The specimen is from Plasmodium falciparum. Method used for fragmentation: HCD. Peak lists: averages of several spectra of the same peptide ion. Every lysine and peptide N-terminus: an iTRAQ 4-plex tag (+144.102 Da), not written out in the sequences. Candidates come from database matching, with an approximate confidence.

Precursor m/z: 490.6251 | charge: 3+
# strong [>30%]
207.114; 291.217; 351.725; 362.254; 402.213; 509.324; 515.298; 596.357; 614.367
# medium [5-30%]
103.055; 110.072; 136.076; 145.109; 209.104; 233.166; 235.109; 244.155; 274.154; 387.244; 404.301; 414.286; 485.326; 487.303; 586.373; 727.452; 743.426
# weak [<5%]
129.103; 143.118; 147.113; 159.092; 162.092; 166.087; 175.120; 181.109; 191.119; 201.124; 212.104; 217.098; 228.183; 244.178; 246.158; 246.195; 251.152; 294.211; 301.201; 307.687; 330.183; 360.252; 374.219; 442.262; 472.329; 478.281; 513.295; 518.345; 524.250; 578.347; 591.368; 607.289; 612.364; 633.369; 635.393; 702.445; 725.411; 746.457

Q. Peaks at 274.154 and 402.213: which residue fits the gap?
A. Between the peaks lies a gap of 128.059, matching glutamine (Q), for which the residue mass is 128.059.

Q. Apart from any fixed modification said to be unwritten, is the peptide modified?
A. No modification to report.

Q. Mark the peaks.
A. 145.109 [intact tag] | 207.114 [int FS-CO] | 217.098 [int FS-H2O] | 235.109 [int FS] | 246.158 [a1] | 274.154 [b1] | 291.217 [y1] | 362.254 [y2] | 374.219 [a2] | 402.213 [b2] | 487.303 [a3] | 509.324 [y3] | 515.298 [b3] | 578.347 [y4-H2O] | 586.373 [a4] | 596.357 [y4] | 614.367 [b4] | 725.411 [y5-H2O] | 727.452 [b5] | 743.426 [y5]

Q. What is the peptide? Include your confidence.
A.
* EQIVLFSFAK	0.99

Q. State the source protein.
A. T-complex protein 1 subunit eta (MAL3P3.6, O77323), residues 433 to 442.